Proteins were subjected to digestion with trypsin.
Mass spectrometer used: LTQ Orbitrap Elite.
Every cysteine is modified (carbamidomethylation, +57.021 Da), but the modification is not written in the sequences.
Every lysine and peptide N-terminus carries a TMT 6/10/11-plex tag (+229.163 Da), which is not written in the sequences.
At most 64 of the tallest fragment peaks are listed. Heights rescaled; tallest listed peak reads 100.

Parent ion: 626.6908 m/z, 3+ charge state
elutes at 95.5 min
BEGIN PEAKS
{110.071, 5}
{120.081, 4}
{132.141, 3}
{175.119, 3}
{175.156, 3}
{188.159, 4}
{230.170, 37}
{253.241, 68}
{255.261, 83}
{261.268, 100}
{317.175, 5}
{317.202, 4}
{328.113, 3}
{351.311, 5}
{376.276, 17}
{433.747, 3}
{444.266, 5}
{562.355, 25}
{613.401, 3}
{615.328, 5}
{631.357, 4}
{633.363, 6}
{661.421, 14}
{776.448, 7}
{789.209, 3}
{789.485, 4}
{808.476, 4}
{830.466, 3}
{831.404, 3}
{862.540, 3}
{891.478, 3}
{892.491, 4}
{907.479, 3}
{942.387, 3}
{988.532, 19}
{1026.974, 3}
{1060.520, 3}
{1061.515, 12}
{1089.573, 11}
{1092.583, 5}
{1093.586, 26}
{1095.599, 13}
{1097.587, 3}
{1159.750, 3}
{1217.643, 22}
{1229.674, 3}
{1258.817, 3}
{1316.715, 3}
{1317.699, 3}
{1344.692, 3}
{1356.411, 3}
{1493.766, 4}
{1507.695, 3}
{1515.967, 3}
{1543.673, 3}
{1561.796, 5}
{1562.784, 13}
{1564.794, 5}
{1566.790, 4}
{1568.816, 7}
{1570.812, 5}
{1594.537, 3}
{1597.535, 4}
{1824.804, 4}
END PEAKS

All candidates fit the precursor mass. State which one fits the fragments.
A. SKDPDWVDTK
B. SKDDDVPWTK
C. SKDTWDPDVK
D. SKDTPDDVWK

(D)

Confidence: 99%
Fragment assignments: 230.170 (whole tag) | 317.202 (b_1) | 376.276 (y_1) | 562.355 (y_2) | 661.421 (y_3) | 776.448 (y_4) | 789.485 (b_3) | 891.478 (y_5) | 988.532 (y_6) | 1089.573 (y_7) | 1217.643 (b_7) | 1316.715 (b_8)